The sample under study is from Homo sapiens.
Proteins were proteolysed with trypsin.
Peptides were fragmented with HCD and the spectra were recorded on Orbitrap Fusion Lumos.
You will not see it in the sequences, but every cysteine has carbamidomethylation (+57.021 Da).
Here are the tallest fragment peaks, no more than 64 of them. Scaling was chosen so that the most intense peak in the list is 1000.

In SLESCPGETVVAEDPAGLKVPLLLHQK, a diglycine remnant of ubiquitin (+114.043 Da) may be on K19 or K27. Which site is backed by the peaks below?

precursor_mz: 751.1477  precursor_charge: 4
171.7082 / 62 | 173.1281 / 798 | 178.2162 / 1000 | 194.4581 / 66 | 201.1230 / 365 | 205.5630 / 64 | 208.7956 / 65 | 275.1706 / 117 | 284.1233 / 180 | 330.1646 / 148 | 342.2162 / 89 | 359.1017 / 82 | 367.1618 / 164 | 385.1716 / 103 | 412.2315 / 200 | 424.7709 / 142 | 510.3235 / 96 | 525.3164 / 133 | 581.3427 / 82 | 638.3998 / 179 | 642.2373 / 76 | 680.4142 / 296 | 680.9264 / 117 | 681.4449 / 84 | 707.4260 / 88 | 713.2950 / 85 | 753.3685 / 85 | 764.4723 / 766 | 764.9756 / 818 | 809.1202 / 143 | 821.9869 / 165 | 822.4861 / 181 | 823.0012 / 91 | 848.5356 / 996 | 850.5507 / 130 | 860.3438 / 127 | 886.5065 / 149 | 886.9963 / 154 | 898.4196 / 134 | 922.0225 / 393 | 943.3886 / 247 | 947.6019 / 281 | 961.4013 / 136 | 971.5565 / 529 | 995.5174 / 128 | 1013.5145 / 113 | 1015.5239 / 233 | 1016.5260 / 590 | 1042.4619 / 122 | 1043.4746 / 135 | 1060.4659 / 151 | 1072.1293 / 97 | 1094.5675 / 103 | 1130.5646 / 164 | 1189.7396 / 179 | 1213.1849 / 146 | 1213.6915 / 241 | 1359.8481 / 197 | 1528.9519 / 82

A fit to y3 at 412.2315, y7 at 848.5356 and y8 at 947.6019 is obtained with K19 and not with K27. SLESCPGETVVAEDPAGLK(gg)VPLLLHQK, with K19 as the site.

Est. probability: 99%
Peaks accounted for:
173.13  a2
201.12  b2
275.17  y2
284.12  int(PGE)
330.16  b3
342.22  int(K(gg)V)
385.17  int(PGET)
412.23  y3
424.77  y7(2+)
525.32  y4
581.34  int(PAGLK(gg))
638.40  y5
707.43  y12-17(2+)
713.30  b7-18
764.47  y13(2+)
764.98  y13(2+) M+1
809.12  y22(3+)
821.99  y14(2+)
822.49  y14(2+) M+1
848.54  y7
860.34  b8
886.51  y15(2+)
922.02  y16(2+)
943.39  b9-18
947.60  y8
961.40  b9
971.56  y17(2+)
1042.46  b10-18
1043.47  b10-18 M+1
1060.47  b10
1189.74  y9
1213.18  y22(2+)
1213.69  y22(2+) M+1
1359.85  y11